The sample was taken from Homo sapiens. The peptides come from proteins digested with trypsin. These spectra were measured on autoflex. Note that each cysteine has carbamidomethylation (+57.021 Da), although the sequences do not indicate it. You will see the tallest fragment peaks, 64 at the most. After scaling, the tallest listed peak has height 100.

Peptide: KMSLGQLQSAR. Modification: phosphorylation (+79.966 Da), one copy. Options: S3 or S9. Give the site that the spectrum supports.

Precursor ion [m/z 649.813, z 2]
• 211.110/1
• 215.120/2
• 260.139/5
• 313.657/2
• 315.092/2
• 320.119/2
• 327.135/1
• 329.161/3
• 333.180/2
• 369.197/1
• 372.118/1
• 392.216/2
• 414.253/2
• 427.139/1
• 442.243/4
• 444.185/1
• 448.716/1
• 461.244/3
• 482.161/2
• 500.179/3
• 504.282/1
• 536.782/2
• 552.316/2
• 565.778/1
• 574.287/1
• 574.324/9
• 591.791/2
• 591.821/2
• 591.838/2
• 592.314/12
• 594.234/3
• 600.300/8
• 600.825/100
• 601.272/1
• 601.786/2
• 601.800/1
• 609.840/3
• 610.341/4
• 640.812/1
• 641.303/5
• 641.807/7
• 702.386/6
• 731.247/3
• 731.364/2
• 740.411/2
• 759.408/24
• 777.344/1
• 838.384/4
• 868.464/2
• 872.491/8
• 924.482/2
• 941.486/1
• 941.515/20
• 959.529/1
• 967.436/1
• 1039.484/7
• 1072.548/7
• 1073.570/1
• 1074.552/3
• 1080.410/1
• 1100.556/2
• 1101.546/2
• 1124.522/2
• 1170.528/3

The site of modification is S3; the peptide is KMS(ph)LGQLQSAR. Looking at y5 at 574.324, y7 at 759.408 and y8 at 872.491, the match is with S3, not with S9.

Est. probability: 0.99
Peak annotations:
  600.83 prec-H3PO4 2+
  759.41 y7
  941.52 y9-H3PO4
  574.32 y5
  872.49 y8
  1072.55 y10-H3PO4
  641.81 prec-NH3 2+ 13C
  1039.48 y9
  702.39 y6
  260.14 b2
  641.30 prec-NH3 2+
  838.38 b7
  442.24 b4-H3PO4
  329.16 b3-H3PO4
  1170.53 y10
  461.24 y4
  536.78 y10-H3PO4 2+
  868.46 b8-H3PO4
  740.41 b7-H3PO4
  640.81 prec-H2O 2+
  427.14 b3